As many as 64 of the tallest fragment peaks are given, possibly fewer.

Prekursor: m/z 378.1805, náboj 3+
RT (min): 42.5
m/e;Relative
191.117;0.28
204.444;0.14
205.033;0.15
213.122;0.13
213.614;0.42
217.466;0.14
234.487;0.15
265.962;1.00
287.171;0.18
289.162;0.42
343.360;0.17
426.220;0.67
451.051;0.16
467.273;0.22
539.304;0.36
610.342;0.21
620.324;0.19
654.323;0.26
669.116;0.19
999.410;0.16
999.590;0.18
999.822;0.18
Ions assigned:
  289.162 y(2)
  426.220 y(3)
  213.614 y(3)(2+)
  539.304 y(4)
  610.342 y(5)
Shortlist:
#1 M(+15.99)LDM(+15.99)AIHNR, probability 99%
Modified residues: oxidation on M1 and oxidation on M4
Elemental formula: C45H77N15O15S2
Theoretical neutral mass: 1131.5165 Da
Precursor error: +2.8 ppm
Backbone bonds with an ion: 4 of 8
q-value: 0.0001
Precursor neutral mass: 1131.520 Da

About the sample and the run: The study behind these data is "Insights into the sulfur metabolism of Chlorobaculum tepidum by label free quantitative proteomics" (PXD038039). Organism of origin: Chlorobaculum tepidum TLS. Sample conditions: material: whole cell lysate; time: 40 hours post incubation. Cleaved with trypsin. Method used for fragmentation: HCD.